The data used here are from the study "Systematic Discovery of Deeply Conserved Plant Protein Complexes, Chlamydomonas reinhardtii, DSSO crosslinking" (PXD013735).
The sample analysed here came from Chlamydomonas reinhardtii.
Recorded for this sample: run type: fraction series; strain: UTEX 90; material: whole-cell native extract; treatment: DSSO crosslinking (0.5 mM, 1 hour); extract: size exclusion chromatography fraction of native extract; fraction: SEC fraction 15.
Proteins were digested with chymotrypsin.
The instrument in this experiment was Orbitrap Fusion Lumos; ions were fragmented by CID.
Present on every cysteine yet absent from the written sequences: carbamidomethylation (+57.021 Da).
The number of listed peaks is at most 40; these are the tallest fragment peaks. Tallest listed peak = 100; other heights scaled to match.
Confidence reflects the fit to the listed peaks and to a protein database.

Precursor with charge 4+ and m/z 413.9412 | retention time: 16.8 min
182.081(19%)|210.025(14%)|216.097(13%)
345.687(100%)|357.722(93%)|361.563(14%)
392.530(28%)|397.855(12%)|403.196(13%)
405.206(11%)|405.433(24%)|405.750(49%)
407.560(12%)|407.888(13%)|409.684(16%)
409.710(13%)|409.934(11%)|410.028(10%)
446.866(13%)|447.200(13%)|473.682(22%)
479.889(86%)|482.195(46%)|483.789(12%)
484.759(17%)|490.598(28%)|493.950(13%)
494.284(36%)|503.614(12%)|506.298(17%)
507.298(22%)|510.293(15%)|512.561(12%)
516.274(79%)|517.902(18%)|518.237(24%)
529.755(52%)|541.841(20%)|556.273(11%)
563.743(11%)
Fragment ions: 345.687 (y6++), 397.855 (y10+++), 446.866 (y11+++), 479.889 (y12+++), 517.902 (y13+++), 216.097 (b2), 482.195 (b8++), 473.682 (b8-NH3++), 409.684 (precursor-NH3++++), 518.237 (int. VM[Oxidation]RD), 409.934 (precursor-NH3++++ isotope), 447.200 (y11+++ isotope)
Leading candidate: TNVM[Oxidation]RDDDGRSKGW (0.99)
Precursor mass error: -1.0 ppm; Share of listed intensity explained: 36%; Protein: Gbp1p (GBP1, Q39568); Measured neutral mass: 1651.736 Da; Order not fixed by the main ion series: R5-D8, G9-W14